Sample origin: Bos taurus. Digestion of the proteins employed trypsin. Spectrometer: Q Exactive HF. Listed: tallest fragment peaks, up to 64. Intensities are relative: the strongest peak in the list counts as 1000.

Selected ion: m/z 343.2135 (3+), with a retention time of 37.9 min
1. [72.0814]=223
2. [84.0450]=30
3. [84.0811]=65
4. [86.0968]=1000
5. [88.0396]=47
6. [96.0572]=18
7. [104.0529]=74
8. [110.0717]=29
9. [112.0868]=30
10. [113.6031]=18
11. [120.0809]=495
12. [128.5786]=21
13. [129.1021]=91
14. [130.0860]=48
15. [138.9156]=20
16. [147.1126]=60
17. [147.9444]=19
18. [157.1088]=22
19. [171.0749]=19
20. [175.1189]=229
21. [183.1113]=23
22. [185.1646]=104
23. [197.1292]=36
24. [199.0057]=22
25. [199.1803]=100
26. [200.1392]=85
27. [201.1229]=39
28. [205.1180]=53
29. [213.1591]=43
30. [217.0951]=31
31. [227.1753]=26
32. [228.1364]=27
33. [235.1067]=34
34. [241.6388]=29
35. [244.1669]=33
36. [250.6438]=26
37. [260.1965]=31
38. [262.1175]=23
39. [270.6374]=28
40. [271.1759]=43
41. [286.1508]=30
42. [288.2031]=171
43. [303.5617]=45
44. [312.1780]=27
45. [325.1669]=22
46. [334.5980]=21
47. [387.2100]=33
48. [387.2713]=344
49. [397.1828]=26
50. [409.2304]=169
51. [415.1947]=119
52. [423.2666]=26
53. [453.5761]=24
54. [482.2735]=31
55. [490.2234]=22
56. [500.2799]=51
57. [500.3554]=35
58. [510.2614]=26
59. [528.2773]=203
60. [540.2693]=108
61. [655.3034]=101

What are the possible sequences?
ERELIVLR [99%]

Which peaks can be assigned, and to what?
72.0814: V immonium; 84.0450: E-18 immonium; 86.0968: L/I immonium; 112.0868: R-17 immonium; 157.1088: y1-18; 175.1189: y1; 185.1646: internal-IV-28; 199.1803: internal-LI-28; 213.1591: internal-IV; 227.1753: internal-LI; 271.1759: y2-17; 286.1508: b2; 288.2031: y2; 312.1780: b5-18^2; 387.2713: y3; 397.1828: b3-18; 415.1947: b3; 500.2799: a4; 500.3554: y4; 510.2614: b4-18; 528.2773: b4

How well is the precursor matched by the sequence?
Calculation gives m/z 343.2135, hence an error of +0.1 ppm.

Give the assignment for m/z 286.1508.
Assignment for m/z 286.1508: b2, i.e. the first 2 residues (ER), charge 1+.

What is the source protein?
Ankyrin 3 (ANK3, A0AAA9RXF1), residues 1074 to 1081.